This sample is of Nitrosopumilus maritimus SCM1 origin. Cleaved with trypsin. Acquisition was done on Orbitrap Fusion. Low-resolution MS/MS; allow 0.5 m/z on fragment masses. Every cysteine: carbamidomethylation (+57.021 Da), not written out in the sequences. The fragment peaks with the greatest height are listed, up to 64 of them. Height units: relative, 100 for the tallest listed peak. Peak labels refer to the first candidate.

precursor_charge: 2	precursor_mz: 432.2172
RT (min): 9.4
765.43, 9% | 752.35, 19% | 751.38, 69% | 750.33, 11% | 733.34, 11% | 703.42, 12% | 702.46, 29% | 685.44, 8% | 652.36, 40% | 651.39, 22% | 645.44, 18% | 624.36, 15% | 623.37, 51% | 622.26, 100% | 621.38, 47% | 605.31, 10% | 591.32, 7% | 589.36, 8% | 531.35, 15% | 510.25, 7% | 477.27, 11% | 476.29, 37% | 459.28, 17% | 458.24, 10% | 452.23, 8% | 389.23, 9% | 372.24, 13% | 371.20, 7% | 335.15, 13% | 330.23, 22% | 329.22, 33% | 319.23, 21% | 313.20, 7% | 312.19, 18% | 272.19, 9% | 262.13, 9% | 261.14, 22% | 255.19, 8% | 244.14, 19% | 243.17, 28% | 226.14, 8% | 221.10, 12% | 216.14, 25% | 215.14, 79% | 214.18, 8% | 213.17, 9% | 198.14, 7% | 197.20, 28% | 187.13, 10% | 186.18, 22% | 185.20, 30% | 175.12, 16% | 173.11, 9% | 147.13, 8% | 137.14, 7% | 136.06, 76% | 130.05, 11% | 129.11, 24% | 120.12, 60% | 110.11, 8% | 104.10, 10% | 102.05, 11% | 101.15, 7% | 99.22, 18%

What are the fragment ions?
y1+ +R = 175.12, y2+ +P = 272.19, y3+ +G = 329.22, y4+ +E = 458.24, y5+ +Y = 621.38, y6+ +E = 750.33, b2+ +IE = 243.17, y2-NH3+ = 255.19, y3-NH3+ = 312.19, y6-NH3+ = 733.34, a2+ = 215.14, imm. Y = 136.06

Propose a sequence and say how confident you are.
IEYEGPR
Probability correct: 99%

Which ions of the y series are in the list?
y1, y2, y3, y4, y5 and y6.

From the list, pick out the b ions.
b2.